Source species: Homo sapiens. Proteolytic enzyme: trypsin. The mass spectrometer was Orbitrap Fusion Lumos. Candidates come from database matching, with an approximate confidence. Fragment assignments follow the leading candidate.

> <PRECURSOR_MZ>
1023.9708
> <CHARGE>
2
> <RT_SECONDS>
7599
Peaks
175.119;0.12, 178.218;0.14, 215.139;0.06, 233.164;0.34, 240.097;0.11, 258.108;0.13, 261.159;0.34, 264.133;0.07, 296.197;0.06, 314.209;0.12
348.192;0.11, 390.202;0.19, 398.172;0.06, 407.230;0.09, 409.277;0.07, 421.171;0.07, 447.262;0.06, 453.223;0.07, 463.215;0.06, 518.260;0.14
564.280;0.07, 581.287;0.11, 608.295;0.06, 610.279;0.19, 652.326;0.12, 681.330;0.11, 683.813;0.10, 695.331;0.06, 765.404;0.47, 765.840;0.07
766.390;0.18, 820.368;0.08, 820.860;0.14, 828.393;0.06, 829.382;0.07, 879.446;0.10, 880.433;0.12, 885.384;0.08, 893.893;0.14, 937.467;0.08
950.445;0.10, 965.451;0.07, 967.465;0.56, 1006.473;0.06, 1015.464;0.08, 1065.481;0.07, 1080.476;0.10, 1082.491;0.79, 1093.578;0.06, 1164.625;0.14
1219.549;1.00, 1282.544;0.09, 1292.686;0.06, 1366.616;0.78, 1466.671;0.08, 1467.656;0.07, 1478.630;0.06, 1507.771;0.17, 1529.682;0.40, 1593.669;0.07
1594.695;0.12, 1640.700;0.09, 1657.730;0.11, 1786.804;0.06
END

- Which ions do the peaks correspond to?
  y(1) +R 175.119
y(3) +FM 453.223
y(4) +Q 581.287
y(5) +A 652.326
y(6) +L 765.404
y(7) +D 880.433
y(8) +S 967.465
y(9) +D 1082.491
y(10) +H 1219.549
y(10) 2+ 610.279
y(11) +F 1366.616
y(11) 2+ 683.813
y(12) +Y 1529.682
y(13) +Q 1657.730
y(13) 2+ 829.382
y(14) 2+ +E 893.893
y(15) 2+ +L 950.445
b(2) +FL 261.159
b(3) +E 390.202
b(4) +Q 518.260
b(5) +Y 681.330
b(6) +F 828.393
b(7) +H 965.451
b(8) +D 1080.476
b(10) +SD 1282.544
b(12) +LA 1466.671
y(13)-NH3 1640.700
y(13)-H2O 2+ 820.368
y(13)-NH3 2+ 820.860
y(14)-NH3 2+ 885.384
a(2) 233.164
parent-NH3 2+ 1015.464
internal-EQ-H2O 240.097
internal-EQ 258.108
internal-EQY 421.171

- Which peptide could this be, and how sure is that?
  FLEQYFHDSDLAQFMR - 99%

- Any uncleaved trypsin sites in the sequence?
  Count: 0.

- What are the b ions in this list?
  b2, b3, b4, b5, b6, b7, b8, b10 and b12.

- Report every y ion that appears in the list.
  y1, y3, y4, y5, y6, y7, y8, y9, y10, y11, y12, y13, y14 and y15.

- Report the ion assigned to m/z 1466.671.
  You are looking at b(12) at m/z 1466.671, which corresponds to the first 12 residues (FLEQYFHDSDLA), charge 1+.